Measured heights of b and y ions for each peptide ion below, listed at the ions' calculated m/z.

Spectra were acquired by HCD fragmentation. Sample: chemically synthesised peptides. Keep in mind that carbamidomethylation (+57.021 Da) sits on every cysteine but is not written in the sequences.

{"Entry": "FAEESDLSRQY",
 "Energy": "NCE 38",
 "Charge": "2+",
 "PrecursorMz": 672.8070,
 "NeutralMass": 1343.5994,
 "mz_values": [182.081, 219.113, 310.140, 348.155, 466.241, 477.198, 553.273, 666.357, 781.384, 868.416, 997.458, 1126.501, 1197.538],
 "intensity_values": [7, 88, 6, 22, 16, 2, 51, 88, 37, 100, 70, 72, 38],
 "label": ["y1", "b2", "y2", "b3", "y3", "b4", "y4", "y5", "y6", "y7", "y8", "y9", "y10"]}

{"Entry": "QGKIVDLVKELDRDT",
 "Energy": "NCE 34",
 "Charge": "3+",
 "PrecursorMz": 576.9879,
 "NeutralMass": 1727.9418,
 "mz_values": [120.066, 186.087, 235.092, 314.182, 321.184, 377.727, 391.194, 427.266, 438.725, 488.259, 506.221, 526.335, 544.801, 602.314, 619.305, 641.362, 651.849, 708.391, 748.347, 754.446, 772.438, 800.949, 853.514, 876.442, 975.511, 1088.595, 1203.622, 1302.690],
 "intensity_values": [5, 5, 2, 5, 1, 1, 31, 10, 64, 10, 24, 4, 18, 11, 57, 8, 19, 16, 100, 6, 5, 5, 2, 69, 11, 2, 5, 2],
 "label": ["y1", "b2", "y2", "b3", "b6++", "b7++", "y3", "b4", "y7++", "y8++", "y4", "b5", "y9++", "y10++", "y5", "b6", "y11++", "y12++", "y6", "b7", "y13++", "y14++", "b8", "y7", "y8", "y9", "y10", "y11"]}

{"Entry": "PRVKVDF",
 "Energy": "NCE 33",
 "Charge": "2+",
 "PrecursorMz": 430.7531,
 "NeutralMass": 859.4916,
 "mz_values": [166.086, 241.166, 254.161, 281.113, 290.700, 348.214, 353.230, 382.227, 481.325, 580.393, 695.420, 763.446],
 "intensity_values": [100, 14, 42, 67, 37, 92, 10, 5, 91, 57, 47, 6],
 "label": ["y1", "b4++", "b2", "y2", "b5++", "b6++", "b3", "y6++", "b4", "b5", "b6", "y6"]}

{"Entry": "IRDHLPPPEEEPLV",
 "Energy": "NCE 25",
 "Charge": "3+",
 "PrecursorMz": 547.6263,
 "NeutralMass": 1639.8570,
 "mz_values": [118.086, 231.170, 328.223, 366.711, 522.278, 528.285, 592.807, 635.362, 657.328, 705.854, 732.415, 762.396],
 "intensity_values": [12, 2, 13, 2, 1, 6, 16, 19, 100, 16, 3, 24],
 "label": ["y1", "y2", "y3", "b6++", "b4", "b9++", "b10++", "b5", "b11++", "b12++", "b6", "b13++"]}

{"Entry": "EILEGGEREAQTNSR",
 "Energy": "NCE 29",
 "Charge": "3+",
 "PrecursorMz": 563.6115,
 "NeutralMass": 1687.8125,
 "mz_values": [175.119, 243.134, 356.218, 376.194, 477.242, 481.244, 545.765, 574.276, 602.787, 605.300, 667.308, 676.337, 723.850, 780.392, 805.380],
 "intensity_values": [1, 19, 1, 2, 5, 3, 2, 11, 100, 3, 88, 2, 94, 2, 1],
 "label": ["y1", "b2", "b3", "y3", "y4", "y8++", "y9++", "y10++", "y11++", "y5", "y12++", "y6", "y13++", "y14++", "y7"]}

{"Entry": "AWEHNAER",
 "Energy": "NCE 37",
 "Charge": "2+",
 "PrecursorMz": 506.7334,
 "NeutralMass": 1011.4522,
 "mz_values": [175.119, 258.124, 313.654, 375.199, 471.215, 489.242, 626.300, 755.343],
 "intensity_values": [55, 33, 35, 11, 7, 58, 74, 100],
 "label": ["y1", "b2", "y5++", "y3", "y7++", "y4", "y5", "y6"]}

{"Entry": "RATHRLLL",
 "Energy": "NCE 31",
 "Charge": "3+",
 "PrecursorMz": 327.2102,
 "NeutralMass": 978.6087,
 "mz_values": [132.102, 228.146, 233.630, 245.186, 311.680, 329.193, 368.222, 424.764, 466.252, 514.371, 651.430],
 "intensity_values": [11, 8, 4, 2, 100, 8, 13, 3, 9, 8, 3],
 "label": ["y1", "b2", "b4++", "y2", "b5++", "b3", "b6++", "b7++", "b4", "y4", "y5"]}

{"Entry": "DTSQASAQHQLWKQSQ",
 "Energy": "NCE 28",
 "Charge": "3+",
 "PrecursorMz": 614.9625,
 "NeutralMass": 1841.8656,
 "mz_values": [147.076, 217.082, 234.108, 304.114, 362.167, 432.173, 490.262, 503.210, 527.775, 591.804, 627.323, 670.839, 676.341, 706.357, 741.360, 770.387, 789.425, 805.390, 813.903, 848.906, 864.427, 917.484, 1054.543],
 "intensity_values": [24, 56, 18, 2, 13, 6, 27, 9, 12, 6, 16, 66, 19, 100, 5, 19, 10, 15, 63, 2, 2, 6, 6],
 "label": ["y1", "b2", "y2", "b3", "y3", "b4", "y4", "b5", "y8++", "y9++", "y10++", "y11++", "y5", "y12++", "b13++", "y13++", "y6", "b14++", "y14++", "b15++", "y15++", "y7", "y8"]}

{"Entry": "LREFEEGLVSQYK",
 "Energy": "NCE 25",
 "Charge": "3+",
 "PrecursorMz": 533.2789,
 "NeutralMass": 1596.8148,
 "mz_values": [147.113, 270.192, 310.176, 312.671, 338.177, 369.213, 397.724, 399.235, 402.698, 431.209, 438.235, 487.751, 525.267, 537.285, 546.303, 624.335, 675.346, 737.419, 794.441, 804.389, 861.410, 923.483, 974.494],
 "intensity_values": [2, 2, 9, 18, 6, 4, 2, 2, 7, 12, 6, 11, 84, 3, 10, 100, 23, 11, 23, 16, 62, 6, 35],
 "label": ["y1", "b2", "y2", "y5++", "b5++", "y6++", "y7++", "b3", "b6++", "b7++", "y3", "b8++", "y4", "b9++", "b4", "y5", "b5", "y6", "y7", "b6", "b7", "y8", "b8"]}

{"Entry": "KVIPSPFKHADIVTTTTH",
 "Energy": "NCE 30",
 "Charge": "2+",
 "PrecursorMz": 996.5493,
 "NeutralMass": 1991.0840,
 "mz_values": [156.077, 228.171, 257.124, 341.255, 358.172, 438.307, 459.220, 525.340, 560.267, 610.843, 612.323, 659.336, 667.385, 716.919, 734.383, 767.443, 769.461, 772.420, 777.899, 826.426, 868.491, 882.968, 887.447, 897.556, 919.015, 932.502, 958.484, 1034.615, 1095.543, 1105.652, 1220.679, 1223.638, 1333.763, 1432.831, 1467.759, 1533.879, 1651.844],
 "intensity_values": [100, 7, 52, 50, 33, 2, 25, 13, 34, 3, 2, 11, 5, 11, 16, 7, 5, 17, 7, 91, 14, 35, 6, 13, 19, 5, 13, 3, 20, 3, 11, 4, 6, 8, 4, 2, 2],
 "label": ["y1", "b2", "y2", "b3", "y3", "b4", "y4", "b5", "y5", "b11++", "y11++", "y6", "b12++", "b13++", "y13++", "b14++", "b7", "y7", "y14++", "y15++", "b16++", "y16++", "y8", "b8", "b17++", "y17++", "y9", "b9", "y10", "b10", "b11", "y11", "b12", "b13", "y13", "b14", "y15"]}